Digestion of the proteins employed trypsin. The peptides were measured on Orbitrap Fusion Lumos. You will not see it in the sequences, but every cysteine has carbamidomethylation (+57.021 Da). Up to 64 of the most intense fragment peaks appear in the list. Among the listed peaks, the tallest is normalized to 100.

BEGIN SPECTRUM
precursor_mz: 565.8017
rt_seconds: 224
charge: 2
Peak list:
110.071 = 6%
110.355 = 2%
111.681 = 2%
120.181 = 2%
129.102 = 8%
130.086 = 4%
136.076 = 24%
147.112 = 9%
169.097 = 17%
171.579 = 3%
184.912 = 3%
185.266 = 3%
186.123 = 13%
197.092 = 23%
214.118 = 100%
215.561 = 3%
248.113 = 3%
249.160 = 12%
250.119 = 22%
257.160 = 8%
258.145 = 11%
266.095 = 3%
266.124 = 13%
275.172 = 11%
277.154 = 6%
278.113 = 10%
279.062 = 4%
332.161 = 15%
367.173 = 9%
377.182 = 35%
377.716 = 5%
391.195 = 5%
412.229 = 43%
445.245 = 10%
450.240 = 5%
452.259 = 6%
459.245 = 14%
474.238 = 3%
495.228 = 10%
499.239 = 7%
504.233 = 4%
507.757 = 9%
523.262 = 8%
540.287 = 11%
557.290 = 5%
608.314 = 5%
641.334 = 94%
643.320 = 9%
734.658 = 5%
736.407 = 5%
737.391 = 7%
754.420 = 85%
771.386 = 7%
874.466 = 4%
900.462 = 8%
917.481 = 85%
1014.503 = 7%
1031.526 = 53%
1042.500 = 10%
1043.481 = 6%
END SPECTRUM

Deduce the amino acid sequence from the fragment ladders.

The precursor ion (m/z 565.8017, charge 2+) has a neutral mass of 1129.589 Da.

y ions read from the C-terminal end; the starting point is water plus a proton (19.018):
y1 147.112: +128.094 = K
y2 275.172: +128.060 = Q
y3 412.229: +137.057 = H
y4 540.287: +128.058 = Q
y5 641.334: +101.047 = T
y6 754.420: +113.086 = L/I
y7 917.481: +163.061 = Y
y8 1031.526: +114.045 = N
Delta mass, final y ion to intact peptide (MH+): 99.07 = V

The b ladder begins at 1.007 (a proton) and is read from the N-terminus:
b2 214.118: +213.111 = a gap consistent with G + R, or N + V
b3 377.182: +163.064 = Y

The peptide that matches is VNYLTQHQK, with a calculated mass of 1129.588 Da. Caveat: nothing in these steps tells L from I.

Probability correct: 99%
Peak assignments: 147.112 is y1 | 275.172 is y2 | 412.229 is y3 | 540.287 is y4 | 641.334 is y5 | 754.420 is y6 | 377.716 is y6^2 | 917.481 is y7 | 459.245 is y7^2 | 1031.526 is y8 | 214.118 is b2 | 377.182 is b3 | 129.102 is y1-H2O | 130.086 is y1-NH3 | 257.160 is y2-H2O | 258.145 is y2-NH3 | 523.262 is y4-NH3 | 736.407 is y6-H2O | 737.391 is y6-NH3 | 900.462 is y7-NH3 | 450.240 is y7-H2O^2 | 1014.503 is y8-NH3 | 507.757 is y8-NH3^2 | 197.092 is b2-NH3 | 186.123 is a2 | 557.290 is precursor-NH3^2 | 249.160 is int YL-CO | 250.119 is int NY-CO | 266.124 is int QH | 277.154 is int YL | 278.113 is int NY | 367.173 is int TQH | 391.195 is int NYL | 495.228 is int TQHQ | 110.071 is Imm-H | 136.076 is Imm-Y